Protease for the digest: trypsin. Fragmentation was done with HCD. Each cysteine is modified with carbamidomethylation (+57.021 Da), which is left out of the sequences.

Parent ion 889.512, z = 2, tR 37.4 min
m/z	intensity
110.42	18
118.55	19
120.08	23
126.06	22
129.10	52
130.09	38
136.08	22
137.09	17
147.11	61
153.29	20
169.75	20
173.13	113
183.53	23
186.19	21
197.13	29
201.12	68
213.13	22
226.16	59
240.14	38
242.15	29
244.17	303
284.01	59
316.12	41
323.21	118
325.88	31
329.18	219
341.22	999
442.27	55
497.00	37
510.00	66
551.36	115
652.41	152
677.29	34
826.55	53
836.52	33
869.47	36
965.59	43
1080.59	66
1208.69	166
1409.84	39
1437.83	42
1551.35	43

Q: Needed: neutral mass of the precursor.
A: 1777.009 Da, found by subtracting 1.00728 from the m/z and multiplying the difference by 2.

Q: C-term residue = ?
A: K = lysine.

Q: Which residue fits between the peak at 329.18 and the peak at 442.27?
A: The separation is 113.09, consistent with leucine or isoleucine (L/I) at residue mass 113.08.

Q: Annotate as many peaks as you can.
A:
  129.10 y1-H2O
  130.09 y1-NH3
  147.11 y1
  173.13 a2
  201.12 b2
  226.16 y2-H2O
  242.15 internal LQ
  244.17 y2
  316.12 internal DEA
  323.21 y3-H2O
  329.18 b3
  341.22 y3
  442.27 b4
  551.36 y5
  652.41 y6
  836.52 y8
  1080.59 y10
  1208.69 y11

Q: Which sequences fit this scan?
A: SLQLQKDEAITPLPPK
ID confidence: 0.99